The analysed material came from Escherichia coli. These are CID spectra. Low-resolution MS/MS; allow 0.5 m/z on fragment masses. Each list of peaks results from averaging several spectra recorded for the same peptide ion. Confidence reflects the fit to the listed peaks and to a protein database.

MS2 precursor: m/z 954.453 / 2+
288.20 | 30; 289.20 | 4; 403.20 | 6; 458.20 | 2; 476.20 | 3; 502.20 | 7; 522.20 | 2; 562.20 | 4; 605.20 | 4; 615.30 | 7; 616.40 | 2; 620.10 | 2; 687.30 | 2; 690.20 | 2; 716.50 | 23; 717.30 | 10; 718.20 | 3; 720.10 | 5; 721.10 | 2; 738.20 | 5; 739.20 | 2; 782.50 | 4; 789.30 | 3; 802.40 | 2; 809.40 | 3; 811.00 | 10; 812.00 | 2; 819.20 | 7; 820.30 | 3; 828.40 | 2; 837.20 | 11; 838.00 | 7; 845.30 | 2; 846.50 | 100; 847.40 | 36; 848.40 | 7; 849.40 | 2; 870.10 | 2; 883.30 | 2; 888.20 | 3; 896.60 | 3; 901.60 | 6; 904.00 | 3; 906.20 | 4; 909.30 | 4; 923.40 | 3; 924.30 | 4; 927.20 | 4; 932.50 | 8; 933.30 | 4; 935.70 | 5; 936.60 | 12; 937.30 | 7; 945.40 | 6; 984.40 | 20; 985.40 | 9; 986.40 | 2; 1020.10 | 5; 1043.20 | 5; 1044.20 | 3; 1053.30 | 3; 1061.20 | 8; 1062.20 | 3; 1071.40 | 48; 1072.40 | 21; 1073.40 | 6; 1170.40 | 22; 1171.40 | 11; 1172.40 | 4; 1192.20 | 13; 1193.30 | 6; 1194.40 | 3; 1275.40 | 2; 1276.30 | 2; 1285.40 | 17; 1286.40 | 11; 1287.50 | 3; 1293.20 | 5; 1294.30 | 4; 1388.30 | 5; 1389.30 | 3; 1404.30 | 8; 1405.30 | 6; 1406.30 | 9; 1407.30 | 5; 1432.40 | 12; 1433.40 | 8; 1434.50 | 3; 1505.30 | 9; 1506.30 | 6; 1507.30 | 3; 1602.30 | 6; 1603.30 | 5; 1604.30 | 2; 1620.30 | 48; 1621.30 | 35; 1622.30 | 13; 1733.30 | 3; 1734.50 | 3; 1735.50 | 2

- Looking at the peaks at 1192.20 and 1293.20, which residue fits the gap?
  The residue mass of threonine (T) is 101.05, which matches the gap of 101.00.

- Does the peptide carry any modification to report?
  The answer is no.

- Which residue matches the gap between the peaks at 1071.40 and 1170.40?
  Subtraction gives 99.00, which matches the residue mass of valine (V) (99.07).

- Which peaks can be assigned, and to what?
  403.20 is y3, 502.20 is y4, 615.30 is y5, 984.40 is y8, 1071.40 is y9, 1170.40 is y10, 1285.40 is y11, 1432.40 is y12, 846.50 is y15 2+, 738.20 is b7, 837.20 is b8, 924.30 is b9, 1061.20 is b10, 1192.20 is b11, 1293.20 is b12, 1406.30 is b13, 1505.30 is b14, 1053.30 is y9-H2O, 720.10 is b7-H2O, 819.20 is b8-H2O, 906.20 is b9-H2O, 1043.20 is b10-H2O, 1275.40 is b12-H2O, 1388.30 is b13-H2O, 288.20 is y2 or b3, 716.50 is y6 or y12 2+, 811.00 is y14 2+ or b15 2+, 1620.30 is b15 or y14, 616.40 is y5 isotope, 721.10 is b7-H2O isotope, 739.20 is b7 isotope, 820.30 is b8-H2O isotope, 985.40 is y8 isotope, 1044.20 is b10-H2O isotope, 1062.20 is b10 isotope, 1072.40 is y9 isotope, 1171.40 is y10 isotope, 1193.30 is b11 isotope, 1286.40 is y11 isotope, 1294.30 is b12 isotope, 1389.30 is b13-H2O isotope, 1407.30 is b13 isotope, 1433.40 is y12 isotope, 1506.30 is b14 isotope

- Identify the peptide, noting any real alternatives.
  #1 TDAGMFDVSHMTIVDLR: 99%

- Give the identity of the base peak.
  It is y15 2+ at m/z 846.50: the last 15 residues (AGMFDVSHMTIVDLR), charge 2+.

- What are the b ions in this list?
  b7, b8, b9, b10, b11, b12, b13 and b14.

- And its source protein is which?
  Aminomethyltransferase (gcvT, P27248), residues 42 to 58.

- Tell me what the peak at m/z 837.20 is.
  Identity of m/z 837.20: b8 - the first 8 residues (TDAGMFDV), charge 1+.